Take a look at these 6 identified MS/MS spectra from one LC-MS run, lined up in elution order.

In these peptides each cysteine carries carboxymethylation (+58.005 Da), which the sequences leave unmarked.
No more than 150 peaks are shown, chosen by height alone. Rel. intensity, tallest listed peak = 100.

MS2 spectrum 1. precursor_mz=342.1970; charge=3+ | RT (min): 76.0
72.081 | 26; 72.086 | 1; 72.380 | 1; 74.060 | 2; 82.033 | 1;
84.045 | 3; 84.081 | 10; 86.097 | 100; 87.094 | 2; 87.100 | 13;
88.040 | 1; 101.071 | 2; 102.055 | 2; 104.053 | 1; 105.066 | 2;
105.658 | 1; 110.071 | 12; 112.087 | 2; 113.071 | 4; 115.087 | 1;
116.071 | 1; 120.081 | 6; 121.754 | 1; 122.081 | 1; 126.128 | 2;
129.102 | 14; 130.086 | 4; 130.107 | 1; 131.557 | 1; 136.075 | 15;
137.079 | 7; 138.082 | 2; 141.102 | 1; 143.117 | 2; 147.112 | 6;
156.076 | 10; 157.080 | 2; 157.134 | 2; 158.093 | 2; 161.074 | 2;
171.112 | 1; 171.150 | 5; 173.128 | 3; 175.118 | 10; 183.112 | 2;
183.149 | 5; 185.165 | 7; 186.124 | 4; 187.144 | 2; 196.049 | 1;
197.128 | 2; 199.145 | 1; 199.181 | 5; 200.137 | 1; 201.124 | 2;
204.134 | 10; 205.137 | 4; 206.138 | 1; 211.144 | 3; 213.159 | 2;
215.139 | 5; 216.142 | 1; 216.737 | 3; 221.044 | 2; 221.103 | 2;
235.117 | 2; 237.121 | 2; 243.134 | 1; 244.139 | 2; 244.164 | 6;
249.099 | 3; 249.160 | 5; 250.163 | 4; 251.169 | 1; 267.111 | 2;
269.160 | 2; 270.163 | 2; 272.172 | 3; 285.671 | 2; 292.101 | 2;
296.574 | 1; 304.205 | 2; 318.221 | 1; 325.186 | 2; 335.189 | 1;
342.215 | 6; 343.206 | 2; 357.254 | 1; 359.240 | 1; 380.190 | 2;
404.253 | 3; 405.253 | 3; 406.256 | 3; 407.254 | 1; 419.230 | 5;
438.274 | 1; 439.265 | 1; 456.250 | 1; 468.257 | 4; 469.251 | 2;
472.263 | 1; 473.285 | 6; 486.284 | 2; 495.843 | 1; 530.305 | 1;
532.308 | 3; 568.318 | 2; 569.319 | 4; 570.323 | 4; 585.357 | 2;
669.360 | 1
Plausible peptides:
#1 LLEHLSGAGK: 98%
Elemental formula: C45H77N13O14
Backbone bonds with an ion: 6 of 9
Species: Callithrix jacchus
Residues the ladder does not order: L2-E3, S6-A8
Peak annotations:
m/z 74.06: y1 2+
m/z 84.05: imm E-H2O
m/z 84.08: imm K-NH3
m/z 86.10: imm L/I
m/z 87.10: imm L/I isotope
m/z 102.06: imm E
m/z 110.07: imm H
m/z 129.10: y1-H2O
m/z 130.09: y1-NH3
m/z 130.11: y1-H2O isotope
m/z 147.11: y1
m/z 186.12: y2-H2O
m/z 199.18: a2
m/z 204.13: y2
m/z 335.19: y7 2+
m/z 380.19: internal LEH
m/z 419.23: y5
m/z 456.25: y9 2+
m/z 532.31: y6
m/z 669.36: y7

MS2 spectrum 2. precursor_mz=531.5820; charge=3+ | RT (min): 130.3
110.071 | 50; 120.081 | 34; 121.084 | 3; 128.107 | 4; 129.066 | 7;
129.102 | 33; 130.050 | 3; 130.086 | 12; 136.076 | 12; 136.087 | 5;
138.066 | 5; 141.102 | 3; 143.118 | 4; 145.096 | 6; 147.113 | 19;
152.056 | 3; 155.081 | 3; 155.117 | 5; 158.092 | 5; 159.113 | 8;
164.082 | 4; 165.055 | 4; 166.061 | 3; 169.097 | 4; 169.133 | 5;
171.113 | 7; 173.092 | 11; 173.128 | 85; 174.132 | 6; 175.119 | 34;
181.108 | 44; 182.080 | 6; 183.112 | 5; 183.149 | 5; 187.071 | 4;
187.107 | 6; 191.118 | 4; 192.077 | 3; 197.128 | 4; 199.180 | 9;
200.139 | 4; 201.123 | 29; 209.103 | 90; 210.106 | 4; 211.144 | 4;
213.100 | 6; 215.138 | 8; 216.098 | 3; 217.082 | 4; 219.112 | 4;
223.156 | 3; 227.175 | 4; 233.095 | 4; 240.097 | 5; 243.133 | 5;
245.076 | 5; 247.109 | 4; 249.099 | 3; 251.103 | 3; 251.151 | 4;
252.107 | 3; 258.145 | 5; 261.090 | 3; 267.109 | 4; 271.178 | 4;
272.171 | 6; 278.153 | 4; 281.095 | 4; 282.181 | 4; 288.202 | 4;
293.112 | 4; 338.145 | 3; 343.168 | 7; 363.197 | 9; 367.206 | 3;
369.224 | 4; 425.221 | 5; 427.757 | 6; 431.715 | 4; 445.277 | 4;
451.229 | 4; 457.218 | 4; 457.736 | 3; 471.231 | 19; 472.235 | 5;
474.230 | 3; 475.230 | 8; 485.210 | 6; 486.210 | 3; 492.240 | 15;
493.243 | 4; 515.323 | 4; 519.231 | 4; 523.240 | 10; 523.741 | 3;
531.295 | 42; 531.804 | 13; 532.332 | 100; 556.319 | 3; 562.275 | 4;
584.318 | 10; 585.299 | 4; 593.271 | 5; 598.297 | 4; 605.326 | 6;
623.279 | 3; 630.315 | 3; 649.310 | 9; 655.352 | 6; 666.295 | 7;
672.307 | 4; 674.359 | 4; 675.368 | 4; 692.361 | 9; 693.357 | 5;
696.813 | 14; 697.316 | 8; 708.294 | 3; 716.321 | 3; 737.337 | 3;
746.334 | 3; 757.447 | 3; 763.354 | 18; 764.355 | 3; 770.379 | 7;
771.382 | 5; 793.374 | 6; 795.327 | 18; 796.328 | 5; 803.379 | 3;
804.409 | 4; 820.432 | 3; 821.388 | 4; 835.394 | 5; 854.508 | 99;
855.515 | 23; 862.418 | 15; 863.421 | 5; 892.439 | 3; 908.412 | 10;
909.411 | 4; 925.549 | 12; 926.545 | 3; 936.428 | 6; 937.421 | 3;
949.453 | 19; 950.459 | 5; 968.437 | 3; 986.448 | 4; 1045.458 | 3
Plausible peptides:
#1 TVFAEHISDECKR: 99%
Elemental formula: C67H105N19O24S
Backbone bonds with an ion: 8 of 12
Residues the ladder does not order: T1-V2, A4-E5, E10-K12
Peak annotations:
m/z 110.07: imm H
m/z 120.08: imm F
m/z 121.08: imm F isotope
m/z 158.09: y1-NH3
m/z 173.13: a2
m/z 174.13: a2 isotope
m/z 175.12: y1
m/z 183.11: b2-H2O
m/z 201.12: b2
m/z 338.15: internal AEH
m/z 343.17: b6 2+
m/z 451.23: internal AEHI
m/z 485.21: internal FAEH
m/z 486.21: internal FAEH isotope
m/z 523.24: y8 2+
m/z 523.74: y8 2+ isotope
m/z 593.27: y4
m/z 623.28: y10 2+
m/z 696.81: y11 2+
m/z 697.32: y11 2+ isotope
m/z 708.29: y5
m/z 737.34: y12-H2O 2+
m/z 795.33: y6
m/z 796.33: y6 isotope
m/z 908.41: y7
m/z 909.41: y7 isotope

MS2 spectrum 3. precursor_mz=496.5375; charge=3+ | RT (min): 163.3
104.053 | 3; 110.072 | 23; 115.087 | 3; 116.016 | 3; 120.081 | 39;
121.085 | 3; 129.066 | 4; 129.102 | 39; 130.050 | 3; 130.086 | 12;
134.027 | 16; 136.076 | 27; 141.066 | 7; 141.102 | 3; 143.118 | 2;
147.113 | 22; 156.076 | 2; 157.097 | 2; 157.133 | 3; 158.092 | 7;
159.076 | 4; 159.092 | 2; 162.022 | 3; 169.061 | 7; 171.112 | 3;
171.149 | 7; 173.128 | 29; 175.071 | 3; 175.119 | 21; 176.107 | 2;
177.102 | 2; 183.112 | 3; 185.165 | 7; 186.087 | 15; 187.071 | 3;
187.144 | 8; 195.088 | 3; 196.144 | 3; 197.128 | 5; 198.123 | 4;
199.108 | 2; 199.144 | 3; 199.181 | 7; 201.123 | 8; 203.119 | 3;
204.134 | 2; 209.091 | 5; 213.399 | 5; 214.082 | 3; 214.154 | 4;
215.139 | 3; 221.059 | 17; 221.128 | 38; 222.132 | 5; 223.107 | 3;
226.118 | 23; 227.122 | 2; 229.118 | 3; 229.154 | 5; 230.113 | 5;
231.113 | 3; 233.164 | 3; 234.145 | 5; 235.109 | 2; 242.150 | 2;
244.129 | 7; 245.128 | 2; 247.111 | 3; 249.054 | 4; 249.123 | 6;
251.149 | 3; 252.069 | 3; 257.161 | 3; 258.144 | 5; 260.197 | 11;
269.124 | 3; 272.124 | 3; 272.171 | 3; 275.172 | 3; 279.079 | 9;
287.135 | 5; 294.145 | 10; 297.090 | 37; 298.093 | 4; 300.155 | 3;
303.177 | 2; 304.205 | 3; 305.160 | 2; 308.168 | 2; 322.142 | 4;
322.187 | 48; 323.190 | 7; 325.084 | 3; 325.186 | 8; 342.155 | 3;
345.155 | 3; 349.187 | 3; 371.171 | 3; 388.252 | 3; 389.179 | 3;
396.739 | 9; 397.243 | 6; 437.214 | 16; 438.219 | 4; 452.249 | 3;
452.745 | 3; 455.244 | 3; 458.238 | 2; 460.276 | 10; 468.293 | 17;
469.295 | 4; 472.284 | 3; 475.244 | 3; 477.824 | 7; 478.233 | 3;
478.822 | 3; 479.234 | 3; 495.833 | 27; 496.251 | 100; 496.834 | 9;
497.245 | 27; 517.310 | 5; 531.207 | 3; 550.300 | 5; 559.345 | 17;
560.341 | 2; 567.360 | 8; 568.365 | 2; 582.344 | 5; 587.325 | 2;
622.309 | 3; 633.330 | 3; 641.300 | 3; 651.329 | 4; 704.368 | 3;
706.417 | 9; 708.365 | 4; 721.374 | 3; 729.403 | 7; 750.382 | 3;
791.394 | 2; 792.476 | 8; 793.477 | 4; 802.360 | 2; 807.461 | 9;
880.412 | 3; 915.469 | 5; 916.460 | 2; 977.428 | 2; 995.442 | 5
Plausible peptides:
#1 CYSCGEFGHIQK: 99%
Elemental formula: C63H90N16O22S2
Backbone bonds with an ion: 6 of 11
Residues the ladder does not order: C1-Y2, S3-C4, G5-E6, F7-H9
Peak annotations:
m/z 110.07: imm H
m/z 120.08: imm F
m/z 121.09: imm F isotope
m/z 129.10: y1-H2O
m/z 130.09: y1-NH3
m/z 134.03: a1
m/z 136.08: imm Y
m/z 147.11: y1
m/z 257.16: y2-H2O
m/z 258.14: y2-NH3
m/z 275.17: y2
m/z 297.09: a2
m/z 298.09: a2 isotope
m/z 325.08: b2
m/z 342.16: internal FGH
m/z 388.25: y3
m/z 458.24: y8 2+
m/z 729.40: y6
m/z 915.47: y8
Another precursor seems to contribute: ANTFVAELK (2+, m/z 496.77): b2 186.09, y2 260.20, b3 287.14, y4 460.28, y5 559.35, y6 706.42, y7 807.46

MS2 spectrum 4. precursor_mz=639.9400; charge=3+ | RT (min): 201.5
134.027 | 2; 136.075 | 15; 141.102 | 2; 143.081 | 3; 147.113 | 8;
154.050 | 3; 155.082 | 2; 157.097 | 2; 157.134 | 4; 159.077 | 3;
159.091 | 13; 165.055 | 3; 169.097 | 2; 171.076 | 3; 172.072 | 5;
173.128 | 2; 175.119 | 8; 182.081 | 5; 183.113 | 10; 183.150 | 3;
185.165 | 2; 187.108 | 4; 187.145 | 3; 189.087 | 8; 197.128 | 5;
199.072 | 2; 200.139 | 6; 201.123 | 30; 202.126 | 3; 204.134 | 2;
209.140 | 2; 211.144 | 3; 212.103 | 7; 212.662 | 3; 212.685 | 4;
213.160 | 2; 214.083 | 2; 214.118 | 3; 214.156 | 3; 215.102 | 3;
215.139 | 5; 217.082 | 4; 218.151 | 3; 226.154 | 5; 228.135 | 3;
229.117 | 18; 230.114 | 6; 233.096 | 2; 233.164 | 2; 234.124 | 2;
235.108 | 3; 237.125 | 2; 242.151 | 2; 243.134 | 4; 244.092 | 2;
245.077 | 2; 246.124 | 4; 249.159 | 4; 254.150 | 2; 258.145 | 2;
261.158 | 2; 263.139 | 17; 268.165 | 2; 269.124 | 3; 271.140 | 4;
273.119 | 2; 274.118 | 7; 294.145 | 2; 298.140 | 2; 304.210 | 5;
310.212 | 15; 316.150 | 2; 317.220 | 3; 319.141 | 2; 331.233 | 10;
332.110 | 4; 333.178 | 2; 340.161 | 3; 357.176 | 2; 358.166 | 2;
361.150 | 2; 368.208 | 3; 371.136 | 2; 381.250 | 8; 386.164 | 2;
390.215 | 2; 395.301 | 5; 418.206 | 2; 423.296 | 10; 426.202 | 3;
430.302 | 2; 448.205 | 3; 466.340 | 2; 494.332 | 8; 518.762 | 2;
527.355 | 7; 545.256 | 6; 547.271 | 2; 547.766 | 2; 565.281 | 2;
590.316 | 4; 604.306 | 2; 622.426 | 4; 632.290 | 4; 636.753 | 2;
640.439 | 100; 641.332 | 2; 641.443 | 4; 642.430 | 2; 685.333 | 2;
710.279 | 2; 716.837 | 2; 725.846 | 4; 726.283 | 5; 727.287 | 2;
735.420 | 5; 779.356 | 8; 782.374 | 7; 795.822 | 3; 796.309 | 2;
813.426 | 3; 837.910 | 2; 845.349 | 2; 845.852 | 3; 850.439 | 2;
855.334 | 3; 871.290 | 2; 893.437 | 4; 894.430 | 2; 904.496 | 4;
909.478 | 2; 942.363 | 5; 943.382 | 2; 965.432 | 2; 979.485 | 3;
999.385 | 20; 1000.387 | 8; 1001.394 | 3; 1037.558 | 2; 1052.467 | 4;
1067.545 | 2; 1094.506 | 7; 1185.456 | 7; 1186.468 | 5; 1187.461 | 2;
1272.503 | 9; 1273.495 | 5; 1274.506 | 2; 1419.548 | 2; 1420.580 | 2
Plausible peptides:
#1 LDVGNFSWGSECCTRK: 99%
Elemental formula: C80H120N22O29S2
Backbone bonds with an ion: 11 of 15
Residues the ladder does not order: L1-D2, G4-N5, C13-R15
Peak annotations:
m/z 147.11: y1
m/z 159.09: imm W
m/z 201.12: a2
m/z 202.13: a2 isotope
m/z 229.12: b2
m/z 271.14: internal VGN
m/z 319.14: internal GNF
m/z 386.16: internal DVGN
m/z 418.21: internal VGNF
m/z 547.27: y4-H2O
m/z 565.28: y4
m/z 636.75: y10 2+
m/z 710.28: y11 2+
m/z 726.28: y5
m/z 727.29: y5 isotope
m/z 795.82: y13 2+
m/z 845.35: y14 2+
m/z 845.85: y14 2+ isotope
m/z 855.33: y6
m/z 942.36: y7
m/z 999.39: y8
m/z 1000.39: y8 isotope
m/z 1001.39: y8 2nd isotope
m/z 1185.46: y9
m/z 1186.47: y9 isotope
m/z 1272.50: y10
m/z 1273.50: y10 isotope
m/z 1274.51: y10 2nd isotope
m/z 1419.55: y11

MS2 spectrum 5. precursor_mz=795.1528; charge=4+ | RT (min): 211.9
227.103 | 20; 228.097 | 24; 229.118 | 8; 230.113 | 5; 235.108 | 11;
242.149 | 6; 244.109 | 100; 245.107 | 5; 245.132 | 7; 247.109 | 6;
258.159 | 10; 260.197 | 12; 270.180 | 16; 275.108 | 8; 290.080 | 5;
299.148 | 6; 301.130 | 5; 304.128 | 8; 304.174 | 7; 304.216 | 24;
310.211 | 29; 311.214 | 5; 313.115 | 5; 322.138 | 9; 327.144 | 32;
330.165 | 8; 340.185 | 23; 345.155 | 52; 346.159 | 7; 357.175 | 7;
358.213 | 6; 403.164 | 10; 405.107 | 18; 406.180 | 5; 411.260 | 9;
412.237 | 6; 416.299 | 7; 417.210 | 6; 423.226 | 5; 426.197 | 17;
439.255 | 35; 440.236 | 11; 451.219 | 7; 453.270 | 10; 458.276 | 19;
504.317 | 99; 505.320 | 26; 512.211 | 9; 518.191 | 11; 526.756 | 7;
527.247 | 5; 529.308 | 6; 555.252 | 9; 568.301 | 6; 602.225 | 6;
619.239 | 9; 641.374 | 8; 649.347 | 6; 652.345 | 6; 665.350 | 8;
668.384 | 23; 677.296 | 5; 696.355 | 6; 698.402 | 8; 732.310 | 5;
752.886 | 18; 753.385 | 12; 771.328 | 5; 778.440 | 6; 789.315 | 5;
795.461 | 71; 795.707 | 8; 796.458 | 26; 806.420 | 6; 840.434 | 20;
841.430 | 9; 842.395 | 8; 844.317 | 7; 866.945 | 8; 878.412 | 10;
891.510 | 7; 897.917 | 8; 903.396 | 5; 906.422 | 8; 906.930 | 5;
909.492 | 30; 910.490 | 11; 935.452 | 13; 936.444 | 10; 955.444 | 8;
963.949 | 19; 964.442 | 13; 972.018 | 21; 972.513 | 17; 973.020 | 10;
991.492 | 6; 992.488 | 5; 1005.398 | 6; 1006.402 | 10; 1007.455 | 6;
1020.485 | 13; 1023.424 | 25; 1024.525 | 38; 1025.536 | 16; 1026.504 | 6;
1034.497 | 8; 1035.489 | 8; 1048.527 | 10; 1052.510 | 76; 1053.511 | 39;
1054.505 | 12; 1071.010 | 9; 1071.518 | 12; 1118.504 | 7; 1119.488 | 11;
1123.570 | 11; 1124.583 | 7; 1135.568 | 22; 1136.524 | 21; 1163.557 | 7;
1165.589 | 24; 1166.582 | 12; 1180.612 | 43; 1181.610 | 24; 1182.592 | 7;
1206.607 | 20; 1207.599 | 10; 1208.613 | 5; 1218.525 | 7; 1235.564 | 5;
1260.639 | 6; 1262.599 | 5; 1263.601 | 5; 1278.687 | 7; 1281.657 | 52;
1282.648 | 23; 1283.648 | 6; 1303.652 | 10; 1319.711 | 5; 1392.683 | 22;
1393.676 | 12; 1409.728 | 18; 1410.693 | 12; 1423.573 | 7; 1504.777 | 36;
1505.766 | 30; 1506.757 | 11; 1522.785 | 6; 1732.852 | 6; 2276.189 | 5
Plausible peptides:
#1 YASICQQNGIVPIVEPEILPDGDHDLKR: 99%
Elemental formula: C139H221N37O46S
Backbone bonds with an ion: 14 of 27
Residues the ladder does not order: Y1-A2, I4-G9, P12-I13, V14-E15, P16-E17, G22-D23, H24-D25, L26-R28
Peak annotations:
m/z 235.11: b2
m/z 270.18: internal GIV
m/z 304.13: b3-H2O
m/z 310.21: internal IVP
m/z 311.21: internal IVP isotope
m/z 322.14: b3
m/z 340.19: internal PEI
m/z 403.16: internal ICQ
m/z 416.30: y3
m/z 417.21: b4-H2O
m/z 439.26: internal PIVE
m/z 453.27: internal PEIL
m/z 526.76: y9 2+
m/z 665.35: internal PIVEPE
m/z 668.38: y5
m/z 752.89: y13 2+
m/z 753.39: y13 2+ isotope
m/z 840.43: y7
m/z 841.43: y7 isotope
m/z 866.95: y15 2+
m/z 955.44: y8
m/z 972.02: y17 2+
m/z 972.51: y17 2+ isotope
m/z 973.02: y17 2+ 2nd isotope
m/z 1005.40: b9-H2O
m/z 1006.40: b9-NH3
m/z 1023.42: b9
m/z 1034.50: y9-H2O
m/z 1035.49: y9-NH3
m/z 1052.51: y9
m/z 1053.51: y9 isotope
m/z 1118.50: b10-H2O
m/z 1119.49: b10-NH3
m/z 1136.52: b10
m/z 1165.59: y10
m/z 1218.53: b11-NH3
m/z 1235.56: b11
m/z 1278.69: y11
m/z 1504.78: y13
m/z 1732.85: y15

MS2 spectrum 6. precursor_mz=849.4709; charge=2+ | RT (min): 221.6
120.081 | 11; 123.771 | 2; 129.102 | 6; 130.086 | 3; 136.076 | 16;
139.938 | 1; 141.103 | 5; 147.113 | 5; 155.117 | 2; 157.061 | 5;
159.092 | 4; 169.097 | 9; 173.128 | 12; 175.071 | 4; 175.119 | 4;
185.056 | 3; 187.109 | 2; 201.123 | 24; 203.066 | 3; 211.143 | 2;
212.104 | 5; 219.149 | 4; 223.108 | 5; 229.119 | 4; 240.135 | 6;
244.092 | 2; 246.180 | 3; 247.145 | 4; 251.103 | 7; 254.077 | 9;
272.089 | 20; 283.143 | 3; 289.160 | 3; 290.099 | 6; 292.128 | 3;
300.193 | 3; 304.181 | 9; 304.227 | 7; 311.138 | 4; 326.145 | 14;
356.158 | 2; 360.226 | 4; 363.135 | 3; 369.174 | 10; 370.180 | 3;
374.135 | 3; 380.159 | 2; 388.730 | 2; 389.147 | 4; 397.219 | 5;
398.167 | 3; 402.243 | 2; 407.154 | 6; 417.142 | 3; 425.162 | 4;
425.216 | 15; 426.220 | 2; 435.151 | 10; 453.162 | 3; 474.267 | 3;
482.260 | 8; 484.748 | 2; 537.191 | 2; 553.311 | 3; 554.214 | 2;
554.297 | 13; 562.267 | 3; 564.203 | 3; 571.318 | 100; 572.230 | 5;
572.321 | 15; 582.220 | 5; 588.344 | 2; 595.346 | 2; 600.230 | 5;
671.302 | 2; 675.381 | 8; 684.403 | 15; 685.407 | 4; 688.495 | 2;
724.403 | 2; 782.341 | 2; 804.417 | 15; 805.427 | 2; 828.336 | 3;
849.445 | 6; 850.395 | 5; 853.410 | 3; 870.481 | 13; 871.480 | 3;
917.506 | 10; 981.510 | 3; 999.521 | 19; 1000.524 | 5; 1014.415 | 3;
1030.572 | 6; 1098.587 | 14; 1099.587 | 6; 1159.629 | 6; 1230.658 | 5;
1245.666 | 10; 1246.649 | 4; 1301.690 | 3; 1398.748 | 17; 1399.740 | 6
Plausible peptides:
#1 SLVPAAELLESSVINR: 90%
Elemental formula: C74H128N20O25
Backbone bonds with an ion: 13 of 15
Species: Callithrix jacchus
Residues the ladder does not order: S1-L2, S12-V13
Peak annotations:
m/z 173.13: a2
m/z 175.12: y1
m/z 201.12: b2
m/z 240.14: internal PAA
m/z 289.16: y2
m/z 300.19: b3
m/z 369.17: internal PAAE
m/z 370.18: internal PAAE isotope
m/z 402.24: y3
m/z 482.26: internal PAAEL
m/z 571.32: y5-NH3
m/z 572.32: y5-NH3 isotope
m/z 588.34: y5
m/z 595.35: internal PAAELL
m/z 675.38: y6
m/z 804.42: y7
m/z 805.43: y7 isotope
m/z 917.51: y8
m/z 1030.57: y9
m/z 1159.63: y10
m/z 1230.66: y11
m/z 1301.69: y12
m/z 1398.75: y13
m/z 1399.74: y13 isotope

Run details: The study's record names Callithrix jacchus and Mus musculus. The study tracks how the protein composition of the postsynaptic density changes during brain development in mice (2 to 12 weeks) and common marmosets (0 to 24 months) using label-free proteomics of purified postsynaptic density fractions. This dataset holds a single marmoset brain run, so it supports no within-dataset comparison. Sample details: health: normal; time: adult; extract: postsynaptic density fraction. Protease: trypsin. Note that the data were acquired on Q Exactive HF-X with HCD fragmentation.